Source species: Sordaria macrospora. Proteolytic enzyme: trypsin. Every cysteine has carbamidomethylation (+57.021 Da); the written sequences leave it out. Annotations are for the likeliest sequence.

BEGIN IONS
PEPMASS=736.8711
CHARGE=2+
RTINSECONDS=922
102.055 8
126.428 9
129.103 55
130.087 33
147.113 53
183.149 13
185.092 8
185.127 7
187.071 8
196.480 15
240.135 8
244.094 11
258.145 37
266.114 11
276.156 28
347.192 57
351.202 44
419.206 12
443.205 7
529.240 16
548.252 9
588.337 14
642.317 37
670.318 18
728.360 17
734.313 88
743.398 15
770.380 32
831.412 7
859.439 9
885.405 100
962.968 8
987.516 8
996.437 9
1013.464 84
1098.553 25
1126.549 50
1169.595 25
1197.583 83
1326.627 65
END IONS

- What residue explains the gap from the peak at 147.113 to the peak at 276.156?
  The residue mass of glutamate (E) is 129.043, which matches the gap of 129.043.

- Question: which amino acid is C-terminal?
  Lysine (K).

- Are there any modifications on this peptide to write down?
  No, nothing to report.

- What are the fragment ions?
  immonium E 102.055, y1-H2O 129.103, y1-NH3 130.087, y1 147.113, int. IA 185.127, int. EN 244.094, y2-H2O 258.145, y2 276.156, y3 347.192, b7++ 443.205, b4 529.240, y5 588.337, b5 642.317, p-NH3++ 728.360, b6 770.380, y7 831.412, b7 885.405, b8-NH3 996.437, b8 1013.464, a9 1098.553, b9 1126.549, y10-H2O 1169.595, b10 1197.583, b11 1326.627

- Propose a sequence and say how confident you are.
  RENELQDQIAEK, secure